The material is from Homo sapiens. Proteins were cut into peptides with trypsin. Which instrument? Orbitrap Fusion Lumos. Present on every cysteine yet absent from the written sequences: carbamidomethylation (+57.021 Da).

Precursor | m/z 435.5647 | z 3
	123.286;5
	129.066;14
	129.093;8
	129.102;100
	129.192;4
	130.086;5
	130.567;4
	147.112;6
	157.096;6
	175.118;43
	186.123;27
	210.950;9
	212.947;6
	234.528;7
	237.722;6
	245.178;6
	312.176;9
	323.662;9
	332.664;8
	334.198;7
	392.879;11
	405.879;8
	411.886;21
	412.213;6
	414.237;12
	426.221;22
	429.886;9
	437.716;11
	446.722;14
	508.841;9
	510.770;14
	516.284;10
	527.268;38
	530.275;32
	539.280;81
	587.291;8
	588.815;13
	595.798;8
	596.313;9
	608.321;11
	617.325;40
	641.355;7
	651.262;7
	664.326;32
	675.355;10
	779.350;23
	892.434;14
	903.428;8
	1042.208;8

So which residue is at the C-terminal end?
Arginine (R)

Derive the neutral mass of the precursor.
(m/z − 1.00728) × 3 = 1303.672 Da.

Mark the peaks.
b2+ at 129.07, internal-GV-CO at 129.10, internal-GV at 157.10, y1+ at 175.12, internal-GK at 186.12, y2+ at 312.18, y5-H2O++ at 323.66, y5++ at 332.66, y10+++ at 392.88, y11+++ at 411.89, internal-GKLD at 414.24, y3+ at 426.22, p-NH3+++ at 429.89, y7-H2O++ at 437.72, y7++ at 446.72, y8++ at 510.77, y4+ at 527.27, y9-H2O++ at 530.28, y9++ at 539.28, y10++ at 588.82, y11-H2O++ at 608.32, y11++ at 617.33, b7+ at 641.36, y5+ at 664.33, y6+ at 779.35, y7+ at 892.43

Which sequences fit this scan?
{"AGVGKLDHTNHR": 0.99}